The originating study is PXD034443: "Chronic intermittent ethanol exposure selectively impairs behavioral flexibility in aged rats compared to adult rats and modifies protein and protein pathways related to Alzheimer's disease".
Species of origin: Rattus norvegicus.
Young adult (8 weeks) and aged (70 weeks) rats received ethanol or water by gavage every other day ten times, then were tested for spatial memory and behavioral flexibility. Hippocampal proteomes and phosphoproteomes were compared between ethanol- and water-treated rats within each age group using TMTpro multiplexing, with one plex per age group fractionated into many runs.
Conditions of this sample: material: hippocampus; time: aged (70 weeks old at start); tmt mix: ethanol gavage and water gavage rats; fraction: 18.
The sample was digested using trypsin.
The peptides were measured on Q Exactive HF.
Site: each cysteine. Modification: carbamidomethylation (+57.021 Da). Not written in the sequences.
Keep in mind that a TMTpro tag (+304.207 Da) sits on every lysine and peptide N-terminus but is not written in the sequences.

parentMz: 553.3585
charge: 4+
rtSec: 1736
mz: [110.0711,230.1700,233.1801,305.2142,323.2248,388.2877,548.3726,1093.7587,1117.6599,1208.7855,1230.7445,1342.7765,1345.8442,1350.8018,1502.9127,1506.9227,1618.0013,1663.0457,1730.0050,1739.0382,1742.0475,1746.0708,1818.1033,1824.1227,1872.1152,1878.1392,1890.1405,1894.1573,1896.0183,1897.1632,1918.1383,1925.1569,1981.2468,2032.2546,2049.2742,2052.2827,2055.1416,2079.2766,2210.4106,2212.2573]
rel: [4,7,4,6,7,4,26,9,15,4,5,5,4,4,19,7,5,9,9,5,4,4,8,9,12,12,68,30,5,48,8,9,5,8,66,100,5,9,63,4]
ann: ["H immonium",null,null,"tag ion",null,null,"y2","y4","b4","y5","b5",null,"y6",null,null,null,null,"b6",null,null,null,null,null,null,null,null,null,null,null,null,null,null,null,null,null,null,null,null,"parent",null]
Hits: {"QKHDLKPK": 0.90}
PTMs: only the fixed ones | Elemental formula: C76[13C]28H176N18[15N]8O24 | Calculated mass: 2209.4053 Da | Precursor mass error: -0.2 ppm | Matched intensity: 23% | Neutral mass: 2209.405 Da | Residues whose order the peaks leave open: Q1-K2, P7-K8